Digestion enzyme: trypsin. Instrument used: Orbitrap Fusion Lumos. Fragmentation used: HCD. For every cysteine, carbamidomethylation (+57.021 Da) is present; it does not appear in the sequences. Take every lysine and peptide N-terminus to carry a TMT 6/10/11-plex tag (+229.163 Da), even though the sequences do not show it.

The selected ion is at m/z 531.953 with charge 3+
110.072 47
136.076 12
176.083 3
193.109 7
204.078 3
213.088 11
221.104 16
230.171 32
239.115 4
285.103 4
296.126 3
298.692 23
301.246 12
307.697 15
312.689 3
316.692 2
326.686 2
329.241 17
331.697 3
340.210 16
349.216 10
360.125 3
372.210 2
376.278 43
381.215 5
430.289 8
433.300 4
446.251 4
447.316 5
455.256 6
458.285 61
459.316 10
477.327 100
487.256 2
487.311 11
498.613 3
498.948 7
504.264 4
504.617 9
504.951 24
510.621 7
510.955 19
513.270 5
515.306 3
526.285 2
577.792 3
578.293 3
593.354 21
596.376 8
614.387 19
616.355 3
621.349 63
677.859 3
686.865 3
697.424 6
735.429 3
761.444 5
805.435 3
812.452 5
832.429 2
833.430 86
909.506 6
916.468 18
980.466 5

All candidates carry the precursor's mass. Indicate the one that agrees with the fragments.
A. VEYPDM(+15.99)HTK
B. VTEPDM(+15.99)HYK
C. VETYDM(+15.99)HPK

A - VEYPDM(+15.99)HTK. The matched b and y ions number 11 for A, 3 for B and 3 for C.

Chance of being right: 99%
What each peak is: 376.28 = y1; 477.33 = y2; 614.39 = y3; 307.70 = y3^2+; 381.22 = y4^2+; 487.26 = y6^2+; 329.24 = b1; 458.29 = b2; 621.35 = b3; 833.43 = b5; 980.47 = b6; 459.32 = y2-H2O; 596.38 = y3-H2O; 298.69 = y3-H2O^2+; 697.42 = y4-CH4SO; 349.22 = y4-CH4SO^2+; 372.21 = y4-H2O^2+; 812.45 = y5-CH4SO; 909.51 = y6-CH4SO; 455.26 = y6-CH4SO^2+; 916.47 = b6-CH4SO; 301.25 = a1; 430.29 = a2; 593.35 = a3; 805.44 = a5; 510.62 = p-CH4SO^3+; 213.09 = internal-PD; 221.10 = internal-HT-H2O; 239.12 = internal-HT; 285.10 = internal-M(+15.99)H; 360.13 = internal-PDM(+15.99); 110.07 = H immonium; 136.08 = Y immonium; 230.17 = tag ion